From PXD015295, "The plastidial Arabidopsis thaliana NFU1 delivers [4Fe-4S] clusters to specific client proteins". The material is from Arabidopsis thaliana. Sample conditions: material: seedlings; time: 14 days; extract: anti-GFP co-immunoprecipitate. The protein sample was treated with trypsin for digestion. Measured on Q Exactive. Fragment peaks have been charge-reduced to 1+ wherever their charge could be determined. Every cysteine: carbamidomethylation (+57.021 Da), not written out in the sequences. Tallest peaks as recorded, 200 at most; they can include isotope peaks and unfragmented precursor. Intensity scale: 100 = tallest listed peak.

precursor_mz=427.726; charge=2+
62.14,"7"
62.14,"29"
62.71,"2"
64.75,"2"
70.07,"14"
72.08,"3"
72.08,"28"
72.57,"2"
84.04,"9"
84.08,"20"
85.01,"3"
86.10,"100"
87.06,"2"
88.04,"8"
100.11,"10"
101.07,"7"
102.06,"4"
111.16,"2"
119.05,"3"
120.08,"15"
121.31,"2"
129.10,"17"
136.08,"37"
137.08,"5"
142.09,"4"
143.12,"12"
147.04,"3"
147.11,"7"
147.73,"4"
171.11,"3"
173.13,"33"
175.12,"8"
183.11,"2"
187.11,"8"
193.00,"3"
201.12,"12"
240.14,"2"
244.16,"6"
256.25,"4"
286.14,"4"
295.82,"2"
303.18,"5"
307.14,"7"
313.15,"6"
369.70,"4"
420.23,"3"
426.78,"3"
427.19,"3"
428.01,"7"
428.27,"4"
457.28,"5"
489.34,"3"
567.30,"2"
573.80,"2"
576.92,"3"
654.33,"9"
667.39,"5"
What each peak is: 84.08 K-NH3 immonium | 86.10 L/I immonium | 120.08 F immonium | 129.10 y1-H2O | 147.11 y1 | 173.13 a2 | 183.11 b2-H2O | 201.12 b2 | 307.14 y2 | 420.23 y3 | 567.30 y4 | 654.33 y5
Shortlist: {"SLSFICK": "leaning, 75%", "anything else": "doubtful, 25%"}
Measured neutral mass: 853.437 Da